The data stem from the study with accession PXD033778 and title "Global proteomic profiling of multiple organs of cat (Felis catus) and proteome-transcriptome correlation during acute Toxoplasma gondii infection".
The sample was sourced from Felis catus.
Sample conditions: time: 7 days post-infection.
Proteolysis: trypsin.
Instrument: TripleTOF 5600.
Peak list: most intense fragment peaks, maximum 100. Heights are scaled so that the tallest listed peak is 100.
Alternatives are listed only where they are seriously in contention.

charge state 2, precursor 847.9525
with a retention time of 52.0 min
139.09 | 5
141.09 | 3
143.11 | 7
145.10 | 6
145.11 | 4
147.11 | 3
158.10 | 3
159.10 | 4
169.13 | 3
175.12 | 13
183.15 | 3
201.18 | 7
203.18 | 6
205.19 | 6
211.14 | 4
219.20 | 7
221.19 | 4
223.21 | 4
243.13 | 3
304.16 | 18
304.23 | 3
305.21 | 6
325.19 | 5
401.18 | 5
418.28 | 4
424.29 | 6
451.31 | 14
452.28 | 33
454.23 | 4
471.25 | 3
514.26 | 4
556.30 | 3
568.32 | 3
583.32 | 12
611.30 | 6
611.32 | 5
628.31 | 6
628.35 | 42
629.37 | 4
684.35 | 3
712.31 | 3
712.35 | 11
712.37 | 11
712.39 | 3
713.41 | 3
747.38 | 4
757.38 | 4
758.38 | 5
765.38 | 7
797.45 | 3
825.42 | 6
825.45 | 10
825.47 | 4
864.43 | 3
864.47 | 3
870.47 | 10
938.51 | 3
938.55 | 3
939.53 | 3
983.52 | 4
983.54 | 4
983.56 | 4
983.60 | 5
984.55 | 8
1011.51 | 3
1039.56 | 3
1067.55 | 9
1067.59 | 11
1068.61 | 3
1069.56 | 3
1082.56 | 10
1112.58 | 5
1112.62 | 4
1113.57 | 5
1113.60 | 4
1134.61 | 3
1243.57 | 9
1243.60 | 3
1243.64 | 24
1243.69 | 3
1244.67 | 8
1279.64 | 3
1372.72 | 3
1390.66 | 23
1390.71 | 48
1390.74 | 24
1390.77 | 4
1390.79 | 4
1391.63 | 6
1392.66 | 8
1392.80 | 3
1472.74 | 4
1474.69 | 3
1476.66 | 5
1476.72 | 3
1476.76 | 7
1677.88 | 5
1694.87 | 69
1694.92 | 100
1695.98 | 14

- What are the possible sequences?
  [+304.2054]-FMELLEPLNER
Posterior probability: 0.99
Next best: nothing close

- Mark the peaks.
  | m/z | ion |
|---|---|
| 175.12 | y1 |
| 304.16 | y2 |
| 628.35 | y5 |
| 757.38 | y6 |
| 870.47 | y7 |
| 983.54 | y8 |
| 1112.58 | y9 |
| 1243.64 | y10 |
| 452.28 | b1 |
| 583.32 | b2 |
| 712.37 | b3 |
| 825.45 | b4 |
| 1067.59 | b6 |
| 401.18 | y3-17 |
| 514.26 | y4-17 |
| 611.32 | y5-17 |
| 424.29 | a1 |
| 797.45 | a4 |
| 1694.92 | p |
| 325.19 | internal-PLN |
| 454.23 | internal-EPLN |